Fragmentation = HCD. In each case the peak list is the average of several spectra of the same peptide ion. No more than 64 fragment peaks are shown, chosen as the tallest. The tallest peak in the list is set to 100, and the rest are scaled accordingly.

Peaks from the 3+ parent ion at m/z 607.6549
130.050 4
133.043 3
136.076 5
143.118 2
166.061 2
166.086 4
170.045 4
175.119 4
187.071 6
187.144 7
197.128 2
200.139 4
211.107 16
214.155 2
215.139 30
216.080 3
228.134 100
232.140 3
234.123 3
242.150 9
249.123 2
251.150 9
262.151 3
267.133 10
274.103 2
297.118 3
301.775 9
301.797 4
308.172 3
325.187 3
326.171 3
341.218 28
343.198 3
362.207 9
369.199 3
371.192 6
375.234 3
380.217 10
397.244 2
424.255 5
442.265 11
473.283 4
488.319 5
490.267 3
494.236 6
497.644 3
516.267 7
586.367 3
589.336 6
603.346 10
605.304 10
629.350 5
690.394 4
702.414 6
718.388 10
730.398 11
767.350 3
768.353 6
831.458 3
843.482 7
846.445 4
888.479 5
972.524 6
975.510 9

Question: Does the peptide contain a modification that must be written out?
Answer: No.

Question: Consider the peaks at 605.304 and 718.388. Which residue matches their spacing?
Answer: Delta = 113.084; match: leucine or isoleucine (L/I) (residue mass 113.084).

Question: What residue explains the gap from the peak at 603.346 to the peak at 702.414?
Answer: For a gap of 99.068, the match is valine (V), with residue mass 99.068.

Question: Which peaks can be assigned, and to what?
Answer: y1 +R 175.119, y2 +S 262.151, y3 +L 375.234, y4 +L 488.319, y5 +D 603.346, y6 +V 702.414, y7 +E 831.458, y8 +G 888.479, y9 +S 975.510, b5 605.304, b6 +L 718.388, b7 +Q 846.445, y6-17(2+) 343.198, a6 690.394

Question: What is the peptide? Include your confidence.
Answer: ERFTALQSGEVDLLSR
P(correct): 0.99

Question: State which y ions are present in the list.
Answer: y1, y2, y3, y4, y5, y6, y7, y8 and y9.

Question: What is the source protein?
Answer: Putative amino-acid ABC transporter-binding protein YhdW (yhdW, P45766), residues 88 to 103.

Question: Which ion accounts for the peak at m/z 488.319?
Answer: The ion y4 gives the peak at m/z 488.319; it corresponds to the last 4 residues (LLSR), charge 1+.

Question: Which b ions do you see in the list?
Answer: b5, b6 and b7.